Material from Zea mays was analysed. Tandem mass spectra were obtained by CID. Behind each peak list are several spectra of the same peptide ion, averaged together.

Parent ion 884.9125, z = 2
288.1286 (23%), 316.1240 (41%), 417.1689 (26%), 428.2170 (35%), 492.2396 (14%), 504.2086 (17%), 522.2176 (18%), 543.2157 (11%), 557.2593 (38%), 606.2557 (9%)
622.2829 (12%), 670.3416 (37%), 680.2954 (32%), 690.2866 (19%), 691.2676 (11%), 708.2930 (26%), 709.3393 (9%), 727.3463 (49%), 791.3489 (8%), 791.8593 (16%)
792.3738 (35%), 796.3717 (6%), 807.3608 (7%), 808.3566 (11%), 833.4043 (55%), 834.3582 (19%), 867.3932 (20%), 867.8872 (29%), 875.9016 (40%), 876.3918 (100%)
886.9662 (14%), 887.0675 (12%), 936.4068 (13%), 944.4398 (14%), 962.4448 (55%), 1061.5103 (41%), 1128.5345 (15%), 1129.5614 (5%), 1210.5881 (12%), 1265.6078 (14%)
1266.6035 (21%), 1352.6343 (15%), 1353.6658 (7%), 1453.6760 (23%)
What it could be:
1. WETSGFVEYIESGHK - 0.99
Mods: none
Residues whose order the peaks leave open: G5-F6, S12-K15
Interpreted peaks:
  288.1286 a2
  316.1240 b2
  417.1689 b3
  428.2170 y4
  504.2086 b4
  543.2157 b5-H2O
  557.2593 y5
  670.3416 y6
  680.2954 a6
  690.2866 b6-H2O
  708.2930 b6
  727.3463 y13++
  791.8593 y14++
  807.3608 b7
  833.4043 y7
  875.9016 precursor-H2O++
  876.3918 precursor-NH3++
  936.4068 b8
  944.4398 y8-H2O
  962.4448 y8
  1061.5103 y9
  1265.6078 y11
  1266.6035 y11 isotope
  1352.6343 y12
  1453.6760 y13